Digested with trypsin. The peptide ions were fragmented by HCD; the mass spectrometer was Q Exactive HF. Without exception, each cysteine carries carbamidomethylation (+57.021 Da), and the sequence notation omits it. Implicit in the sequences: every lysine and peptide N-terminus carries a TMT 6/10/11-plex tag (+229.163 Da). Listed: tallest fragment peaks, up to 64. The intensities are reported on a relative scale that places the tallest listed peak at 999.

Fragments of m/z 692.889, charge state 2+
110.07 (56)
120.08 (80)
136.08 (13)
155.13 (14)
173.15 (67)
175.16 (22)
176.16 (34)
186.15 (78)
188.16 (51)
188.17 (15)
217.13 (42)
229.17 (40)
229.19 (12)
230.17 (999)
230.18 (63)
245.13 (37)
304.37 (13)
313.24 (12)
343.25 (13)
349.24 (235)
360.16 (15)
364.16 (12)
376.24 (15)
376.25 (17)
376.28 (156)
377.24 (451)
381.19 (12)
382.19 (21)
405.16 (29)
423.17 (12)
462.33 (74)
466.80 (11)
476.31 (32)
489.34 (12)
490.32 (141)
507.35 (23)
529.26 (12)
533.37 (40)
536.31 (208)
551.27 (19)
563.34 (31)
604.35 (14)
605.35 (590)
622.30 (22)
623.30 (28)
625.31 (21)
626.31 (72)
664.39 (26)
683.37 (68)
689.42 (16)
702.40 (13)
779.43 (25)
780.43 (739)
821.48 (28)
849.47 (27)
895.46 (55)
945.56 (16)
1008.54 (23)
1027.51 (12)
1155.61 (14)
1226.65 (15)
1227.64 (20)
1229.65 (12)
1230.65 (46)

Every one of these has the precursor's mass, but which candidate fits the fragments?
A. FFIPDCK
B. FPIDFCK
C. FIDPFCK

C, FIDPFCK.

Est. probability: 99%
Explained peaks: 120.08 F immonium, 217.13 int PF-CO, 230.17 whole tag, 245.13 int PF, 349.24 a1, 360.16 int DPF, 376.28 y1, 377.24 b1, 405.16 int PFC, 462.33 a2, 490.32 b2, 536.31 y2, 605.35 b3, 683.37 y3, 702.40 b4, 780.43 y4, 821.48 a5, 849.47 b5, 895.46 y5, 1008.54 y6